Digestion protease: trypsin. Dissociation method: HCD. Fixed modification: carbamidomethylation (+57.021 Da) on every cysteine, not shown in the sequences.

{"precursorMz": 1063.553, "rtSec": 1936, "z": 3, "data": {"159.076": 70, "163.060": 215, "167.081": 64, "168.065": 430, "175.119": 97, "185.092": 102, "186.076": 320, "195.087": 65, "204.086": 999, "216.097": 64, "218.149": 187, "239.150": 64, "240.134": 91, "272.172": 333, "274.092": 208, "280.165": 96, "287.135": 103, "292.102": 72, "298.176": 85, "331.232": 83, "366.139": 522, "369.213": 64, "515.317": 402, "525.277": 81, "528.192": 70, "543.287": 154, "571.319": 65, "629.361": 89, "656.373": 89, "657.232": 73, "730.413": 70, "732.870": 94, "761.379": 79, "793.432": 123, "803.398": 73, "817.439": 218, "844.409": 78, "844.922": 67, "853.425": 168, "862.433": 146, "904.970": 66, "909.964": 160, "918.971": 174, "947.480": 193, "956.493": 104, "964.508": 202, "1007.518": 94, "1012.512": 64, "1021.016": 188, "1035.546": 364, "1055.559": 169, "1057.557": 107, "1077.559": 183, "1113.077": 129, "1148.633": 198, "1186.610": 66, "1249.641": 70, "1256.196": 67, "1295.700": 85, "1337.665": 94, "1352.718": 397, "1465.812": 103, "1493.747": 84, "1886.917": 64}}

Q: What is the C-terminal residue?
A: Lysine (K)

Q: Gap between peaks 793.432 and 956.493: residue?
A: A gap of 163.061 fits tyrosine (Y), residue mass 163.063.

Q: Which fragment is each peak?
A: 218.149 (y2) | 331.232 (y3) | 515.317 (y5) | 629.361 (y6) | 730.413 (y7) | 817.439 (y8) | 964.508 (y9) | 1035.546 (y10) | 1148.633 (y11) | 1295.700 (y12) | 1352.718 (y13) | 1465.812 (y14) | 159.076 (b2) | 287.135 (b3) | 543.287 (b5) | 656.373 (b6) | 793.432 (b7) | 956.493 (b8) | 1055.559 (b9) | 1249.641 (b11) | 732.870 (b13^2) | 761.379 (b14^2) | 862.433 (b16^2) | 918.971 (b17^2) | 947.480 (b18^2) | 1021.016 (b19^2) | 1077.559 (b20^2) | 1113.077 (b21^2) | 1186.610 (b22^2) | 1337.665 (b25^2) | 525.277 (b5-18) | 803.398 (b15-17^2) | 853.425 (b16-18^2) | 909.964 (b17-18^2) | 1057.557 (prec-18^3) | 167.081 (int. PS-18) | 185.092 (int. PS) | 195.087 (int. GH) | 216.097 (int. SQ) | 280.165 (int. PSL-18) | 298.176 (int. PSL) | 369.213 (int. PSLA)

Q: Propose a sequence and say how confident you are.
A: TGQKQLHYVGHSQGTTIGFIAFSTNPSLAK
Match probability: 99%
Other contenders: none